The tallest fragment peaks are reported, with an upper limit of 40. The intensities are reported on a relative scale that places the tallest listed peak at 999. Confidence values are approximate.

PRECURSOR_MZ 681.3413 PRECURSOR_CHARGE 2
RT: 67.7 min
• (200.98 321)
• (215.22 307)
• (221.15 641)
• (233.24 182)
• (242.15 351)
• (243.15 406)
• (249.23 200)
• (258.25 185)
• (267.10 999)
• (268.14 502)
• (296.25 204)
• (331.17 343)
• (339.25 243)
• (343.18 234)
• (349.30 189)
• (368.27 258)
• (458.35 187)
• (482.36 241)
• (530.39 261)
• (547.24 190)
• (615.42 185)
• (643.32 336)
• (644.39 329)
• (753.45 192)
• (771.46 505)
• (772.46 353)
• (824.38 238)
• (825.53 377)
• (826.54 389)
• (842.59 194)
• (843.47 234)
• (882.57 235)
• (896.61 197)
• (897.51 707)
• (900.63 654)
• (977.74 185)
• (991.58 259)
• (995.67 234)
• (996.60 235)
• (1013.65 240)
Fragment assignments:
m/z 221.15: y2
m/z 349.30: y3
m/z 991.58: y9
m/z 243.15: b2
m/z 753.45: b7
m/z 900.63: b8
m/z 1013.65: b9
m/z 331.17: y3-H2O
m/z 547.24: b5-H2O
m/z 882.57: b8-H2O
m/z 995.67: b9-H2O
m/z 996.60: b9-NH3
m/z 215.22: a2
m/z 343.18: a3
Suggested sequence: IEQPPTSFLQAM
Confidence in the match: 99%
Formula: C61H96N14O19S | Theoretical neutral mass: 1360.6697 Da | Precursor mass error: -1.2 ppm | Backbone bonds with an ion: 6 of 11 | Precursor neutral mass: 1360.668 Da

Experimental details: Organism of origin: Arabidopsis thaliana. Conditions of this sample: genotype: DCS4 overexpression (Flag tag); treatment: immunoprecipitation bait DCS4 (Flag tag). The peptides come from proteins digested with trypsin. Mass spectrometer: Orbitrap Fusion. Fragmentation method: HCD. The fragment scans are low resolution (about ±0.5 m/z).